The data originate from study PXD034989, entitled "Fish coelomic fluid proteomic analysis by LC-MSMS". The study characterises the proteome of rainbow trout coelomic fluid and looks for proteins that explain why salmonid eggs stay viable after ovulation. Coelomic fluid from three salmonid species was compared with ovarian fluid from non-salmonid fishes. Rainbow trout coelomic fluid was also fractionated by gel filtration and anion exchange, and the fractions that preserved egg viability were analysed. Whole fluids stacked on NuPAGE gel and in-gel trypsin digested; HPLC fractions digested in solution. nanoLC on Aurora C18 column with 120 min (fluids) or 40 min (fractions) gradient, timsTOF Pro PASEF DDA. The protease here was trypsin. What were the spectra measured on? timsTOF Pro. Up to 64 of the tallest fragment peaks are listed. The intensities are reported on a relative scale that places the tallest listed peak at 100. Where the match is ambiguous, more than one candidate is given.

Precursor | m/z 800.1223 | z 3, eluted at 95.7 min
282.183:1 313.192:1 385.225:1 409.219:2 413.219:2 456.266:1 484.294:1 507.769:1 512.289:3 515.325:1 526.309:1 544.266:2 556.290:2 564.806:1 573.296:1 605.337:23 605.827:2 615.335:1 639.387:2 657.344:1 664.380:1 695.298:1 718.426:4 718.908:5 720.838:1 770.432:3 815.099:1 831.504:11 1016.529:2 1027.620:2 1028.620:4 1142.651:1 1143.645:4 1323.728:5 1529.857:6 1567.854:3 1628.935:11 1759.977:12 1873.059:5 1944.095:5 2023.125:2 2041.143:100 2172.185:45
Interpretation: LLMPALMVTTGKDPVLLPVFSR [99%]
PTMs: none | Theoretical neutral mass: 2397.3528 Da | Error: -3.2 ppm | Share of listed intensity explained: 86% | Bond coverage: 14 of 21 | Stretches of unproven order: G11-K12, P14-V15, P18-V19, F20-R22
Ions assigned:
282.183 1 internal PAL
313.192 1 ?
385.225 1 ?
409.219 2 y(3)+
413.219 2 internal LMPA
456.266 1 ?
484.294 1 ?
507.769 1 ?
512.289 3 internal PALMV
515.325 1 ?
526.309 1 b(5)+
544.266 2 ?
556.290 2 ?
564.806 1 ?
573.296 1 ?
605.337 23 y(5)+
605.827 2 ?
615.335 1 ?
639.387 2 b(6)+
657.344 1 ?
664.380 1 y(12)++
695.298 1 ?
718.426 4 y(6)+
718.908 5 ?
720.838 1 ?
770.432 3 b(7)+
815.099 1 ?
831.504 11 y(7)+
1016.529 2 ?
1027.620 2 y(9)+
1028.620 4 ?
1142.651 1 y(10)+
1143.645 4 ?
1323.728 5 ?
1529.857 6 y(14)+
1567.854 3 b(15)+
1628.935 11 y(15)+
1759.977 12 y(16)+
1873.059 5 y(17)+
1944.095 5 y(18)+
2023.125 2 y(19)-H2O+
2041.143 100 y(19)+
2172.185 45 y(20)+